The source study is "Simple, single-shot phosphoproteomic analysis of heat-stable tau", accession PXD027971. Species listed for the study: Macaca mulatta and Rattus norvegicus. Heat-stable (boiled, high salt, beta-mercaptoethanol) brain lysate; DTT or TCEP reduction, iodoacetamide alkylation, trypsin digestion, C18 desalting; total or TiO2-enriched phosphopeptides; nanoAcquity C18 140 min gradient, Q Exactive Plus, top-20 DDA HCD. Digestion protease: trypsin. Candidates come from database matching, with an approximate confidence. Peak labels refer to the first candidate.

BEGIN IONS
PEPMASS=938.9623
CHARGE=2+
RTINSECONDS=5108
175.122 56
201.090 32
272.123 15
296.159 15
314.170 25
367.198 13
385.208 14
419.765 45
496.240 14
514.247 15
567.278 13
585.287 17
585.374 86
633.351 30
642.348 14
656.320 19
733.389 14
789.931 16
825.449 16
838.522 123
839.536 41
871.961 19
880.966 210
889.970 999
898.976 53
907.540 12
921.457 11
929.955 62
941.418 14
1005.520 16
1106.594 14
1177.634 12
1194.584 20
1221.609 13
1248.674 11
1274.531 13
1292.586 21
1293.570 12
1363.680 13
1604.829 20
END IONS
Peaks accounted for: {"y1": 175.122, "y5": 585.374, "y7": 838.522, "y8": 1005.520, "y10": 1221.609, "y12": 1363.680, "b2": 201.090, "b3": 314.170, "b4": 385.208, "b5": 514.247, "b6": 585.287, "b7": 656.320, "y8-H3PO4": 907.540, "y12-H3PO4++": 633.351, "y14-H3PO4++": 733.389, "y15-H3PO4++": 789.931, "y16-H3PO4++": 825.449, "b3-H2O": 296.159, "b4-H2O": 367.198, "b5-H2O": 496.240, "b6-H2O": 567.278, "b10-H3PO4": 941.418, "b12-H3PO4": 1194.584, "b12-H2O": 1274.531, "b16-H3PO4": 1604.829, "prec-H3PO4++": 889.970, "prec-H2O++": 929.955, "int AEA": 272.123}
Match: EALAEAASES[Phospho]PRPTLVR
P(correct): 99%
Molecular formula: C76H130N23O30P; Theoretical neutral mass: 1875.9092 Da; Precursor error: +0.5 ppm; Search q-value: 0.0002; Observed mass: 1875.910 Da